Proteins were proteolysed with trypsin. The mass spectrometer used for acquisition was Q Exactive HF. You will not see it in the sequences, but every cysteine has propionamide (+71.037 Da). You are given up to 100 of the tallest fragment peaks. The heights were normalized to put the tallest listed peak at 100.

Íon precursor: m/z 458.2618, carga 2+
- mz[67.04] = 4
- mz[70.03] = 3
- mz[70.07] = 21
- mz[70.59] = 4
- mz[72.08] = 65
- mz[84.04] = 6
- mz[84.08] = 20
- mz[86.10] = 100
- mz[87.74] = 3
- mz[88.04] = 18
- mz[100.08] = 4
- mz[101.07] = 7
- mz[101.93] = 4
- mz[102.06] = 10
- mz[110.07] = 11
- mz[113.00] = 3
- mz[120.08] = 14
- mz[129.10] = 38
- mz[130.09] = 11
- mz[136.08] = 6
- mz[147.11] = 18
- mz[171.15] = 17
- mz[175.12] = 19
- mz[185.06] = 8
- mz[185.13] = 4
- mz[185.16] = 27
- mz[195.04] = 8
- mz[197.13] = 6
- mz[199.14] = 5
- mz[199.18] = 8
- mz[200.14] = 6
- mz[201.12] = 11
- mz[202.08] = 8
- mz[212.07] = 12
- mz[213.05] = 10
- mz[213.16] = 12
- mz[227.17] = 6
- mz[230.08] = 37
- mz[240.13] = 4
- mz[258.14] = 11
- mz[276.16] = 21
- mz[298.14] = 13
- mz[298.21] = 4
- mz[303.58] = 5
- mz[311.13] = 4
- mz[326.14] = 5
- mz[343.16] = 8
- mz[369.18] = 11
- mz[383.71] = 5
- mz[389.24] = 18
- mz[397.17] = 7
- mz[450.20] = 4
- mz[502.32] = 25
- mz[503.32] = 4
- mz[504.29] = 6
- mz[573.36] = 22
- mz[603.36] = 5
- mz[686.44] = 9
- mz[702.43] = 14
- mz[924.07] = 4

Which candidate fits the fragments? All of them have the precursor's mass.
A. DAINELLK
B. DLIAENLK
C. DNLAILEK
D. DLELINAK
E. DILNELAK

C

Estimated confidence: 0.99
Assignments: 84.04 is immonium E-18, 84.08 is immonium K-17, 86.10 is immonium L/I, 88.04 is a1, 102.06 is immonium E, 129.10 is y1-18, 130.09 is y1-17, 147.11 is y1, 185.13 is int(LA), 199.18 is int(IL-28), 202.08 is a2, 212.07 is b2-18, 213.05 is b2-17, 227.17 is int(IL), 230.08 is b2, 258.14 is y2-18, 276.16 is y2, 298.21 is int(LAI), 326.14 is b3-17, 343.16 is b3, 389.24 is y3, 397.17 is b4-17, 502.32 is y4, 573.36 is y5, 686.44 is y6